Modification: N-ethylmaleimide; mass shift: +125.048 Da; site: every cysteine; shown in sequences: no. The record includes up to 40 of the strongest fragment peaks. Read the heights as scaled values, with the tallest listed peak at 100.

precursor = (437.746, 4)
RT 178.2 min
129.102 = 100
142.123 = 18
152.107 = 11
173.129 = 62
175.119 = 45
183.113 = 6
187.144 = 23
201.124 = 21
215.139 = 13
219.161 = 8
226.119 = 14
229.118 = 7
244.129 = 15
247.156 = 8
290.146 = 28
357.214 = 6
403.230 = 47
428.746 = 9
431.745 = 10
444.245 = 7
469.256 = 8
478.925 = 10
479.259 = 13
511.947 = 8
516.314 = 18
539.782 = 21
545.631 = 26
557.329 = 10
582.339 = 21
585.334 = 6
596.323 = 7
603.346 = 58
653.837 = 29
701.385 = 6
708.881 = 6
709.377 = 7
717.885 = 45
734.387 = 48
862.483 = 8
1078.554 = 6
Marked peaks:
mz,ion
175.119,y1 +R
290.146,y2 +D
403.230,y3 +L
516.314,y4 +L
603.346,y5 +S
734.387,y6 +M
862.483,y7 +K
431.745,y7 2+
1078.554,y9 +TD
539.782,y9 2+
596.323,y10 2+ +I
653.837,y11 2+ +D
717.885,y12 2+ +K
478.925,y12 3+
511.947,y13 3+ +V
545.631,y14 3+ +T
215.139,b2 +LT
557.329,b5 +VKD
585.334,y5-H2O
708.881,y12-H2O 2+
709.377,y12-NH3 2+
187.144,a2
173.129,int. TV-CO
183.113,int. TV-H2O
201.124,int. TV
229.118,int. DI
244.129,int. KD
357.214,int. KDI
444.245,int. TVKD
479.259,y12 3+ isotope
Top candidate: LTVKDITDKMSLLDR
How sure: confident
Elemental formula: C75H134N20O25S
Explained intensity: 75%
Cleavages seen: 13 of 14
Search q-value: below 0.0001
Observed mass: 1746.955 Da

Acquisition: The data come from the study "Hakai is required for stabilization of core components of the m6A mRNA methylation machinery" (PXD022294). Species sampled: Drosophila melanogaster. Recorded for this sample: strain: S2R+; material: cells; genotype: control knockdown (lacZ dsRNA). Proteins were digested with trypsin. Which instrument and fragmentation? Q Exactive Plus and HCD.